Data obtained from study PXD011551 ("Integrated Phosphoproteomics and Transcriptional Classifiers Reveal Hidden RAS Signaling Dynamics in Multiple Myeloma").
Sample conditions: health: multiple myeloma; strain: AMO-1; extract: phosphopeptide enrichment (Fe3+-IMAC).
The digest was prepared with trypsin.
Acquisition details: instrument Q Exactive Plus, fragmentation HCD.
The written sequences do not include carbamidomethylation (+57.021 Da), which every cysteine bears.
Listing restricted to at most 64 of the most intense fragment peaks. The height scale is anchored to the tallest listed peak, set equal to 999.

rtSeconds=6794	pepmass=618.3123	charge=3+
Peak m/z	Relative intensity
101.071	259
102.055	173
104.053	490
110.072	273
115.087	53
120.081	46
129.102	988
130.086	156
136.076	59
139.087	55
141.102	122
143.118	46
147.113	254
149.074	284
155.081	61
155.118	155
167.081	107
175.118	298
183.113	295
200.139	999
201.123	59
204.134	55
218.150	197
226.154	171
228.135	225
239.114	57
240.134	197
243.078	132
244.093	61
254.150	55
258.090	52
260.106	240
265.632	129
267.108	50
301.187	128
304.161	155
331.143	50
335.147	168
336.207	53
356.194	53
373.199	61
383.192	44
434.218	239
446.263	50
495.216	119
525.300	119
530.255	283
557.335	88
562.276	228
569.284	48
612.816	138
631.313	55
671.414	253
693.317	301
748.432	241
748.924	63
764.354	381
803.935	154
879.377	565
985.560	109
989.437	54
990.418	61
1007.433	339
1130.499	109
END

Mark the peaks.
147.113 [y(1) +K]; 218.150 [y(2) +A]; 446.263 [y(4) +VE]; 671.414 [y(6) +PK]; 336.207 [y(6)^2+]; 985.560 [y(10)]; 557.335 [y(11)^2+ +K]; 260.106 [b(2) +MQ]; 331.143 [b(3) +A]; 129.102 [y(1)-H2O]; 130.086 [y(1)-NH3]; 200.139 [y(2)-H2O]; 201.123 [y(2)-NH3]; 748.432 [y(15)-H3PO4^2+]; 243.078 [b(2)-NH3]; 525.300 [internal PKVEA]; 101.071 [Q immonium]; 102.055 [E immonium]; 104.053 [M immonium]

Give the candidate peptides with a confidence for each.
1) MQAS(ph)IEKGGSLPKVEAK 0.98

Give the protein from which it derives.
Nucleophosmin (NPM1, P06748), residues 251 to 267.